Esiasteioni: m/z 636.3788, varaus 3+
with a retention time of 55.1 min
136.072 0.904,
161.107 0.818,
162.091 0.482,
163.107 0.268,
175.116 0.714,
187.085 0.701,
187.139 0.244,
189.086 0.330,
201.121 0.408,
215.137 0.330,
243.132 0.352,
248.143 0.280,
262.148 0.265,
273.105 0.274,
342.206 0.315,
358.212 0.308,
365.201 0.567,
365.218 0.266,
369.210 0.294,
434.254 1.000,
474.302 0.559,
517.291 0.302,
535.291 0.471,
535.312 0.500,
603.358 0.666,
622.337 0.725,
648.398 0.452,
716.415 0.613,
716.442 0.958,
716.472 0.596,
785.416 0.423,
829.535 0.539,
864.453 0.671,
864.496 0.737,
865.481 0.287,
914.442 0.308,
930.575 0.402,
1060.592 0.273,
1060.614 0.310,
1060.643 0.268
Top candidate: [+304.2054]-ETLTDLTIIEVLSR, 99%
Cleavages seen: 11 of 13 | Order taken from the database: T4-D5, V11-L12
Assigned peaks:
mz,ion
175.116,y1
262.148,y2
342.206,int(IEV)
358.212,y3-17
434.254,b1
474.302,y4
517.291,b2-18
535.312,b2
603.358,y5
648.398,b3
716.442,y6
829.535,y7
864.453,b5
930.575,y8
1060.592,b7-18

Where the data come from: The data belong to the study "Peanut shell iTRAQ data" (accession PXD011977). Taxonomy: Arachis hypogaea. Sample details: run type: fraction series; material: shell; extract: high-pH reversed-phase peptide fraction; itraq channels: mixed treatment conditions. Digestion enzyme: trypsin. MS/MS acquired on TripleTOF 5600.